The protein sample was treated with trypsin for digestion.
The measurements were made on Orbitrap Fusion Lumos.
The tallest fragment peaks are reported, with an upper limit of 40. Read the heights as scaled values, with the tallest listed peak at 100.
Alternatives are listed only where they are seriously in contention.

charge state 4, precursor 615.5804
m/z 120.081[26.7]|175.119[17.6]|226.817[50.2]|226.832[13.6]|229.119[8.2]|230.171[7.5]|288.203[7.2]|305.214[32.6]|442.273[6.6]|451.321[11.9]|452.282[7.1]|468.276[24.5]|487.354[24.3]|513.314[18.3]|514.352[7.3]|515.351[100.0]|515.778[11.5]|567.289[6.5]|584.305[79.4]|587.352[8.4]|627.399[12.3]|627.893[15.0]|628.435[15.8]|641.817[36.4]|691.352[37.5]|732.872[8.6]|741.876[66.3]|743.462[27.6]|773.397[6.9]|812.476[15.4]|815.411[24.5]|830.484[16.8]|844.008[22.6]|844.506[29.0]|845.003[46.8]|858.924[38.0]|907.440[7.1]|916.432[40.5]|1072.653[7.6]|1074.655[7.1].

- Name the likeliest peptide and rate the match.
    [+304.2071]-PLLDSFTVDHTRMEAPAVR - 99%

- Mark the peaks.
  120.081 imm. F, 175.119 y(1), 229.119 internal LD, 305.214 tag ion, 442.273 y(4), 487.354 a(2), 513.314 y(5), 515.351 b(2), 515.778 y(9)++, 584.305 y(10)++, 628.435 b(3), 641.817 y(11)++, 691.352 y(12)++, 732.872 y(13)-H2O++, 741.876 y(13)++, 743.462 b(4), 773.397 y(7), 812.476 b(5)-H2O, 815.411 y(14)++, 830.484 b(5), 858.924 y(15)++, 907.440 y(16)-H2O++, 916.432 y(16)++